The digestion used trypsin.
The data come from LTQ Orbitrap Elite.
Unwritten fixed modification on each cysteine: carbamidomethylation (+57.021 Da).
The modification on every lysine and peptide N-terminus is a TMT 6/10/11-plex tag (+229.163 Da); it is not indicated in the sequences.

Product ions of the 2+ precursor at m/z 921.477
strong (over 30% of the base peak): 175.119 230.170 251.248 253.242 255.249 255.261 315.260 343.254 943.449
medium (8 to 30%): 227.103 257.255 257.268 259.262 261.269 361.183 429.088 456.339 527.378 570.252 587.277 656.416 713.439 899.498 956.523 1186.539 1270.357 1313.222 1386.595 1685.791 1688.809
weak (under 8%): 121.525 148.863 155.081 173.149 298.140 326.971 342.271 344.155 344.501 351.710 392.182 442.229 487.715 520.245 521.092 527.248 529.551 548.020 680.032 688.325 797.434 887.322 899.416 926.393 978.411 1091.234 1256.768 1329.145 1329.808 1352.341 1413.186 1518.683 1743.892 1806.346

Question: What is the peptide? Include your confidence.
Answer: IIAEGAN[Deamidated]GPTTPEADR (99%)

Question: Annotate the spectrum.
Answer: y1 175.119 | tag ion 230.170 | internal PEA 298.140 | a1 315.260 | b1 343.254 | y3-17 344.155 | y3 361.183 | b2 456.339 | b3 527.378 | y5-17 570.252 | y5 587.277 | b4 656.416 | y6 688.325 | b5 713.439 | b7 899.498 | y9 943.449 | b8 956.523 | y12 1186.539

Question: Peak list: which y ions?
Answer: y1, y3, y5, y6, y9 and y12.

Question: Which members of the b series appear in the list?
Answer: b1, b2, b3, b4, b5, b7 and b8.

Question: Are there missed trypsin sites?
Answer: Zero missed sites.